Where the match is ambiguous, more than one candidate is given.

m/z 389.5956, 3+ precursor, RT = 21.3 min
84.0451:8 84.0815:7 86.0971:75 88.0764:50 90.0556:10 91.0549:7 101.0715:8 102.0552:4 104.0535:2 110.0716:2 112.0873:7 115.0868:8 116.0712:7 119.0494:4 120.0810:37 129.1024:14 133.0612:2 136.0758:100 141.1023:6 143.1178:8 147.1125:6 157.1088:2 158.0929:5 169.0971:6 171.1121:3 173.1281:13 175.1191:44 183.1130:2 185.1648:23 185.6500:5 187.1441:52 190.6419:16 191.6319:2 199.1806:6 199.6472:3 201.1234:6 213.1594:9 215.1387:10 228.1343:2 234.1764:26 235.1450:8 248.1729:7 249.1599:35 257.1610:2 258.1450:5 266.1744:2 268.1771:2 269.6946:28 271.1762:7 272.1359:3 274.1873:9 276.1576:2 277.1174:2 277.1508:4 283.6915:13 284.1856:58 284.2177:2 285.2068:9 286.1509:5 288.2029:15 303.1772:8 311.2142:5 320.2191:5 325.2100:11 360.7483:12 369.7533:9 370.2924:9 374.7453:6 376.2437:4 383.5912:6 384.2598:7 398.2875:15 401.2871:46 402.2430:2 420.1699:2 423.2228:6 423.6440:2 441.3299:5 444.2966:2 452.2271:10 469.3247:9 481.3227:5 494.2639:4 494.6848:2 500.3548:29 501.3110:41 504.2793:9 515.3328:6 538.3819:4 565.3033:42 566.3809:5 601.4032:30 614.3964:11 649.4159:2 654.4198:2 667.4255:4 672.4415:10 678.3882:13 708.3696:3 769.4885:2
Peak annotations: imm L/I = 86.10 | y3+ = 401.29 | y1+ = 175.12 | y5+ = 601.40 | y4+ = 500.35 | b3-H2O++ = 190.64 | y2+ = 288.20 | b3+ = 398.29 | b5++ = 283.69 | b6-H2O++ = 325.21 | y6+ = 672.44 | a3+ = 370.29 | b2+ = 285.21 | y2-NH3+ = 271.18 | y3-NH3+ = 384.26 | imm R-NH3 = 112.09 | b4++ = 248.17 | imm K-NH3 = 84.08 | precursor-H2O+++ = 383.59 | b7-H2O++ = 374.75 | y1-NH3+ = 158.09 | b5+ = 566.38 | a5+ = 538.38 | y7-H2O++ = 376.24 | b6+ = 667.43 | b3++ = 199.65 | b6-H2O+ = 649.42 | y1-H2O+ = 157.11 | y7+ = 769.49 | b2-NH3+ = 268.18
Best hit: RKLPATVLIR
Posterior probability: 99%
Modified residues: none; Chemical formula: C53H99N17O12; Calculated monoisotopic mass: 1165.7659 Da; Precursor mass error: -0.8 ppm; Backbone bonds with an ion: 8 of 9; Species: Myxococcus xanthus; Observed mass: 1165.765 Da; Order taken from the database: R1-K2

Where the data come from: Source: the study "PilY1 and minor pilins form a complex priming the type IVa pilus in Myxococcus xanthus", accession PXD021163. The sample was sourced from Myxococcus xanthus DK 1622. The sample: strain: DK1622 derivative. Proteolysis was carried out with trypsin. MS used: Q Exactive.